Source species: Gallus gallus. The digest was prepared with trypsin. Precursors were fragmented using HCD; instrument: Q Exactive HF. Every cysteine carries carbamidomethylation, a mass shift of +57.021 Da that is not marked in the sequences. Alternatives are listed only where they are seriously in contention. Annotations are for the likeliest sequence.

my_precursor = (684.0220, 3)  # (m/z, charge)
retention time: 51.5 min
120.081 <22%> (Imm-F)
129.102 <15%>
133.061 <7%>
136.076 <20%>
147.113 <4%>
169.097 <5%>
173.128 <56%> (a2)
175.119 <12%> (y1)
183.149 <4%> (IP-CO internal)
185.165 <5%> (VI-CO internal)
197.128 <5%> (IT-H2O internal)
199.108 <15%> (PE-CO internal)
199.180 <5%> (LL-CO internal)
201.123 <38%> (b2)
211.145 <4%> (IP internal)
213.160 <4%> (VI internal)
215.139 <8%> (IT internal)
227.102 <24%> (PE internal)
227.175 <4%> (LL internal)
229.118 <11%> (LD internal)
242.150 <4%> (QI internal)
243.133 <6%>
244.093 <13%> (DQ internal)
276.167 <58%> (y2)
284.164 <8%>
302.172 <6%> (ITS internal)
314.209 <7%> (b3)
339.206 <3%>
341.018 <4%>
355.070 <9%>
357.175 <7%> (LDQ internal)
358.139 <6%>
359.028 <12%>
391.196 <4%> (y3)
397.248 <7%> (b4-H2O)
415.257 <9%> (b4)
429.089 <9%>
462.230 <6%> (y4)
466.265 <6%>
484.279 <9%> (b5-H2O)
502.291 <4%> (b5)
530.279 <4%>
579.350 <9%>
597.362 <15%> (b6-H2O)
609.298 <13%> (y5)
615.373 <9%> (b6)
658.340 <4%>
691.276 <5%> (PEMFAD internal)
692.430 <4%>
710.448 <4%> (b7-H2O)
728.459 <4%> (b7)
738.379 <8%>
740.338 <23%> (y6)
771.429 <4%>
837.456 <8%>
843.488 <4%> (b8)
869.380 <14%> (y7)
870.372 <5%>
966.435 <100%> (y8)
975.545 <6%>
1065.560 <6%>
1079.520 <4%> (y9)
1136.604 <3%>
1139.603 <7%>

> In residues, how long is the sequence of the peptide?
Peptide length = 18 residues.

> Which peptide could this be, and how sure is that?
1. TVITSLLDQIPEMFADTR, confident

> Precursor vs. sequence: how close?
m/z calculated: 684.0224. Resulting error: -0.5 ppm.

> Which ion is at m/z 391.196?
m/z 391.196: y3, the last 3 residues (DTR), charge 1+.